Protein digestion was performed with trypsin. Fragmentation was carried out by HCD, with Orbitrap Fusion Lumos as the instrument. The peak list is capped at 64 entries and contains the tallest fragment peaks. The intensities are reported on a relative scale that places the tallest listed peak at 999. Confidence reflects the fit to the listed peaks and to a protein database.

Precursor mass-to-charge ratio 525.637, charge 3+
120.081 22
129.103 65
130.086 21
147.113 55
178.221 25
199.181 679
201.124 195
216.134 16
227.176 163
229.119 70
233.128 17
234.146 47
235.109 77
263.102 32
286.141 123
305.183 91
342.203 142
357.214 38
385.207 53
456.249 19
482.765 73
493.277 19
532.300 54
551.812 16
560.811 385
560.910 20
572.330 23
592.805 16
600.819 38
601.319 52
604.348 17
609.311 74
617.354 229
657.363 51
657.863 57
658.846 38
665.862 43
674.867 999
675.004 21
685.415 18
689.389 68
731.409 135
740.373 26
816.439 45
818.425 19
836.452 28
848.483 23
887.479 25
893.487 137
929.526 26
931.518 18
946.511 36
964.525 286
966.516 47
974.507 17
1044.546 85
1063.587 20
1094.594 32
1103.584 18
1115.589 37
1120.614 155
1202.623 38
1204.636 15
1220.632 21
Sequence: LIDIGVAGFRIDASK (prob. 75%); else LIDIGVAGFRLDASK (prob. 20%)
Observed mass: 1573.889 Da
Matched peaks for the first candidate: [(147.113, "y_1+"), (234.146, "y_2+"), (305.183, "y_3+"), (893.487, "y_8+"), (964.525, "y_9+"), (482.765, "y_9++"), (1063.587, "y_10+"), (532.300, "y_10++"), (1120.614, "y_11+"), (560.811, "y_11++"), (617.354, "y_12++"), (674.867, "y_13++"), (731.409, "y_14++"), (227.176, "b_2+"), (342.203, "b_3+"), (129.103, "y_1-H2O+"), (130.086, "y_1-NH3+"), (216.134, "y_2-H2O+"), (946.511, "y_9-H2O+"), (1103.584, "y_11-NH3+"), (665.862, "y_13-H2O++"), (199.181, "a_2+"), (201.124, "int. ID-CO"), (229.119, "int. ID"), (286.141, "int. DIG"), (385.207, "int. DIGV"), (120.081, "immonium F")]